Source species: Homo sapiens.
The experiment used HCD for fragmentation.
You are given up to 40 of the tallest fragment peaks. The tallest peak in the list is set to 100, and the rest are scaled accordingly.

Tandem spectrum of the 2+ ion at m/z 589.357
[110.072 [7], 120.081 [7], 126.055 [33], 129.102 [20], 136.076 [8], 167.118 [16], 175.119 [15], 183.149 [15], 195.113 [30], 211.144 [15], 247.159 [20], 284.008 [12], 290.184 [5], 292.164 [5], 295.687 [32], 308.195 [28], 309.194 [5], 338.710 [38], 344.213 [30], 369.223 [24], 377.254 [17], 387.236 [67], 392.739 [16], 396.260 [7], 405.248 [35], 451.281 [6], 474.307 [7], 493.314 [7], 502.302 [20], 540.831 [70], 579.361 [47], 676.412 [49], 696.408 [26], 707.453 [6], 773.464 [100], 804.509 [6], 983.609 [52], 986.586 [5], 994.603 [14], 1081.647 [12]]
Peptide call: PPPLPPPLPPR (0.99)
Monoisotopic mass: 1176.7019 Da | Intensity explained: 73% | Source protein: Probable E3 ubiquitin-protein ligase DTX3 (DTX3, Q8N9I9) | Position in protein: 142-152 | Measured neutral mass: 1176.699 Da | Order not fixed by the main ion series: none
Peak labels:
m/z 167.118: a2
m/z 175.119: y1
m/z 183.149: int. PL-CO
m/z 195.113: b2
m/z 211.144: int. PL
m/z 290.184: y5++
m/z 292.164: b3
m/z 308.195: int. PPL
m/z 338.710: y6++
m/z 369.223: y3
m/z 377.254: a4
m/z 387.236: y7++
m/z 405.248: b4
m/z 474.307: a5
m/z 502.302: b5
m/z 540.831: y10++
m/z 579.361: y5
m/z 676.412: y6
m/z 696.408: b7
m/z 773.464: y7
m/z 983.609: y9